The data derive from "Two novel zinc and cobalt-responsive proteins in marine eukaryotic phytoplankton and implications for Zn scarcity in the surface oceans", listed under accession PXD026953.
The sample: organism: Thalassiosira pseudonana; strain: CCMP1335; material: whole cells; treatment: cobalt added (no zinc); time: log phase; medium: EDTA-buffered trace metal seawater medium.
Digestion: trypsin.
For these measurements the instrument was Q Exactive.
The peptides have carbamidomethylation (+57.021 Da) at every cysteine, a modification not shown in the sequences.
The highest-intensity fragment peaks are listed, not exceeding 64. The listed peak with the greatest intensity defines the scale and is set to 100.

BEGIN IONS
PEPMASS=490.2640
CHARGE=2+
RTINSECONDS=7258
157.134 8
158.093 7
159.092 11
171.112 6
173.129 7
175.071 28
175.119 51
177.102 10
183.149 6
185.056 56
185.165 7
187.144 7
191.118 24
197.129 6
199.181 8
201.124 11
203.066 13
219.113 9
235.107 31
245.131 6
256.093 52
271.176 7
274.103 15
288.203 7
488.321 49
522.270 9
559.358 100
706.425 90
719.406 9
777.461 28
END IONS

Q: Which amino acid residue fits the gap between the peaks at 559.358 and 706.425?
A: The separation is 147.067, consistent with phenylalanine (F) at residue mass 147.068.

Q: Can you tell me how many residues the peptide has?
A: The peptide is 9 residues long.

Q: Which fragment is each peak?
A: {"y1": 175.119, "y2": 288.203, "y4": 488.321, "y5": 559.358, "y6": 706.425, "y7": 777.461, "b2": 203.066, "b3": 274.103, "y1-NH3": 158.093, "y2-NH3": 271.176, "b2-H2O": 185.056, "b3-H2O": 256.093, "a2": 175.071, "internal-SL-CO": 173.129, "internal-AF-CO": 191.118, "internal-SL": 201.124, "internal-AF": 219.113}

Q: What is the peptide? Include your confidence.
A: DSAFASLLR
Confidence in the match: 99%
Lower-ranked matches: none close

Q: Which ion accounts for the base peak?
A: m/z 559.358 is assigned as y5, that is, the last 5 residues (ASLLR), charge 1+.

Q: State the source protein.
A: ABC transporter (THAPSDRAFT_22526, B8C1N1, Thalassiosira pseudonana), residues 1155 to 1163.